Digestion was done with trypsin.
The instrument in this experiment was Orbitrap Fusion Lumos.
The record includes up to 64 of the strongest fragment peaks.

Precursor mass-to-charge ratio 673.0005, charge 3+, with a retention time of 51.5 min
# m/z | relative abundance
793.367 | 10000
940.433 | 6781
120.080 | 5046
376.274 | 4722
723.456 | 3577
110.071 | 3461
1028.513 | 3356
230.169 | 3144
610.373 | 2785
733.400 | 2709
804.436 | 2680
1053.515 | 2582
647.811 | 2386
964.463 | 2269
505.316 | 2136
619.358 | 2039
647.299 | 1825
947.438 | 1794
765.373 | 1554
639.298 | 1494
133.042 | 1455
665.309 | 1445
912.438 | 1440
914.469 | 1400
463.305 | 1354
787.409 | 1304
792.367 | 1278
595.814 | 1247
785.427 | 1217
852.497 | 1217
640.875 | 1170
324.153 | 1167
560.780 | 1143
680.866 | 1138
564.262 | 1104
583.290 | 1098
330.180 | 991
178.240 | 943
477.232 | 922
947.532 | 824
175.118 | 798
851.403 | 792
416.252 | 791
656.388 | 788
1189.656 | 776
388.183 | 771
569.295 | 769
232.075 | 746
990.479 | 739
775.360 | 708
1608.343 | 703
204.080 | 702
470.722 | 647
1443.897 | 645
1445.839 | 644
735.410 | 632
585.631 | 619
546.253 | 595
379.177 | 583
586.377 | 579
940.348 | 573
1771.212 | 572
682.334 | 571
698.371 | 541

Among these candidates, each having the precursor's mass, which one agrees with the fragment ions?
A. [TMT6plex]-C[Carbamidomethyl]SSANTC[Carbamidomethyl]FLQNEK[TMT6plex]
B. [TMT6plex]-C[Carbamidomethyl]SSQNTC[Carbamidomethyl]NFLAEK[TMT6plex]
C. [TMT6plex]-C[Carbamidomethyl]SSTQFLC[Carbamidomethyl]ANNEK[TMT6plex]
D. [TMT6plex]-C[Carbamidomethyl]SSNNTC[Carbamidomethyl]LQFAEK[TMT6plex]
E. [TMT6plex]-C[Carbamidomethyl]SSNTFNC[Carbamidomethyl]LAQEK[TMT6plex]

Result: C, [TMT6plex]-C[Carbamidomethyl]SSTQFLC[Carbamidomethyl]ANNEK[TMT6plex]. Matching the b and y ions to the spectrum gives 5 for A, 4 for B, 12 for C, 4 for D and 4 for E.

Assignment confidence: 0.99
Annotated peaks: b5 = 793.367, b6 = 940.433, Imm-F = 120.080, y1 = 376.274, whole tag = 230.169, y4 = 733.400, y5 = 804.436, b7 = 1053.515, y6 = 964.463, y2 = 505.316, y3 = 619.358, b4-H2O = 647.299, y6-NH3 = 947.438, a5 = 765.373, Imm-C(cam) = 133.042, b4 = 665.309, a6 = 912.438, y5-NH3 = 787.409, b3 = 564.262, b2 = 477.232, int(C[Carbamidomethyl]A) = 232.075, b5-H2O = 775.360, int(C[Carbamidomethyl]A-CO) = 204.080, b3-H2O = 546.253